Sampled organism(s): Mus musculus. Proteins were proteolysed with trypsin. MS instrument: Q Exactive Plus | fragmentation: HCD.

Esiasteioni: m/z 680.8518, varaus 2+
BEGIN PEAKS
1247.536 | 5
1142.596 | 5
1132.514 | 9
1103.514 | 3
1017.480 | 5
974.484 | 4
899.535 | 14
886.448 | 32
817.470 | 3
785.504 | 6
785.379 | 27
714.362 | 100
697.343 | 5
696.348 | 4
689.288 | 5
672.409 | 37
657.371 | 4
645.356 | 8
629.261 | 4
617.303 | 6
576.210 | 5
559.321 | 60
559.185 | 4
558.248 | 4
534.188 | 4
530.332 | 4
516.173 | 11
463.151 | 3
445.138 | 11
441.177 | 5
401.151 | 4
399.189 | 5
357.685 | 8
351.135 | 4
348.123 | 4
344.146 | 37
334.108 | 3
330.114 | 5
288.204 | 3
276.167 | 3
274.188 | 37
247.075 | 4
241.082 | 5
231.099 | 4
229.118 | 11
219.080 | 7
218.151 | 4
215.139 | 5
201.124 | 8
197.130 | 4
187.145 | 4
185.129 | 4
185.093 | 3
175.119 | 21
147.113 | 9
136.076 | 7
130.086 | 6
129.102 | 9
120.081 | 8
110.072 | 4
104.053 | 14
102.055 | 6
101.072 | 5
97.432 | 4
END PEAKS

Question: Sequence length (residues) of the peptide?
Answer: Length: 12 residues.

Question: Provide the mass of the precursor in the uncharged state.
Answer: 1359.689 Da, found by subtracting 1.00728 from the m/z and multiplying the difference by 2.

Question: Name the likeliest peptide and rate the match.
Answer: MSDQNIIPSVTR
P(correct): 99%
Other contenders: -

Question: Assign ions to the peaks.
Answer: imm Q at 101.072, imm M at 104.053, y1 at 175.119, b2 at 219.080, y2 at 276.167, b3 at 334.108, b4-17 at 445.138, b5-17 at 559.185, y5 at 559.321, b5 at 576.210, y6 at 672.409, b6 at 689.288, y8 at 899.535
Probable second peptide in the scan: IDDMTAPPMDVR [z=2] - b2 at 229.118, y2 at 274.188, b3 at 344.146, y6 at 714.362, y8 at 886.448, y10 at 1132.514, y11 at 1247.536